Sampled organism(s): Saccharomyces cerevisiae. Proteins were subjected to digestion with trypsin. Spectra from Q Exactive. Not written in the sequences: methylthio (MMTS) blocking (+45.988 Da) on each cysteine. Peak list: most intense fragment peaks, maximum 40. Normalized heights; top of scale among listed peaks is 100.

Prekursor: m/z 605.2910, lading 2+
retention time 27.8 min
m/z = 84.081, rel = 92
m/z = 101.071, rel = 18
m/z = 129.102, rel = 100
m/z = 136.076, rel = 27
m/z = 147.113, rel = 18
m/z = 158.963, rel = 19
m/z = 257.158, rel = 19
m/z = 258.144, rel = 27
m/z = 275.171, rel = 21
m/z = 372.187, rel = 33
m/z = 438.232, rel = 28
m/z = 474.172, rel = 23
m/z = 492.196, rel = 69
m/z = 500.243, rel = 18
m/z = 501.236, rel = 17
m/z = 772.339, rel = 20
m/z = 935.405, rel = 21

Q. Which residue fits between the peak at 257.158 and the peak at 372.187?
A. Taking the difference yields 115.029, in agreement with asparagine (N) with deamidation, residue mass 115.027.

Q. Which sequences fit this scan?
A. KGAN[+0.9840]DGEVYQK, 95%

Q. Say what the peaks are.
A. 129.10 y1-H2O; 84.08 imm K-NH3; 372.19 b4; 438.23 y3; 258.14 y2-NH3; 136.08 imm Y; 935.41 b9; 275.17 y2; 772.34 b8; 257.16 b3; 147.11 y1; 101.07 imm Q